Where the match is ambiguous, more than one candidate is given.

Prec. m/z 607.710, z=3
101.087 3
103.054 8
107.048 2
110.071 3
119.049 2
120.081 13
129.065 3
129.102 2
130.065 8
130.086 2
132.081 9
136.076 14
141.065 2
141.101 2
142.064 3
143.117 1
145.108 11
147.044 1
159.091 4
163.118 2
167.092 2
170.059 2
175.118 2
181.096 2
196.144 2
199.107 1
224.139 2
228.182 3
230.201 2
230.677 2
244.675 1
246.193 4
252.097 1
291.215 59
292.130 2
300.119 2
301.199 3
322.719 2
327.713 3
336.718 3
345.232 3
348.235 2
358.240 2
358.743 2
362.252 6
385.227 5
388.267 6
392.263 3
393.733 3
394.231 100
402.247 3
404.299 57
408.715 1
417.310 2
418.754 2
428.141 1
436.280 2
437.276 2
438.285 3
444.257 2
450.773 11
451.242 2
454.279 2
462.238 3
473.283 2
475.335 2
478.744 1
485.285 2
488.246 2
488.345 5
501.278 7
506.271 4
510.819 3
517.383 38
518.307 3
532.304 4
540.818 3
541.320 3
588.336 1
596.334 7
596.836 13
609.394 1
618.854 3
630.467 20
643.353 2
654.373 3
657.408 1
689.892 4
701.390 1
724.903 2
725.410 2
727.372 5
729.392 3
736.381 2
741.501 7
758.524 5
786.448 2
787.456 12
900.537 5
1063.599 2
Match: [iTRAQ4plex]-K[iTRAQ4plex]APSDLYQIILK[iTRAQ4plex]
Match probability: 99%
Mods: an iTRAQ 4-plex tag on the N-terminus, an iTRAQ 4-plex tag on K1 and an iTRAQ 4-plex tag on K12; Elemental formula: C77[13C]9H145N18[15N]3O21; Species: Homo sapiens; Neutral mass: 1820.108 Da; Residues whose order the peaks leave open: P3-S4
Peak assignments:
- immonium Y, 136.076
- intact tag, 145.108
- b2++, 244.675
- y1, 291.215
- int(YQ), 292.130
- int(PSD), 300.119
- b4-H2O++, 327.713
- b4++, 336.718
- b5-H2O++, 385.227
- b5++, 394.231
- y2, 404.299
- b1, 417.310
- b6++, 450.773
- b2, 488.345
- y3, 517.383
- b7++, 532.304
- b8++, 596.334
- y4, 630.467
- y5-NH3, 741.501
- y5, 758.524
- b5, 787.456
- b6, 900.537
- b7, 1063.599

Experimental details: Material from Homo sapiens was analysed. Recorded for this sample: material: brain vessel tissue; groups in itraq mix: control and three intracranial aneurysm subgroups (pooled). Protease for the digest: trypsin. These are HCD spectra acquired on LTQ Orbitrap.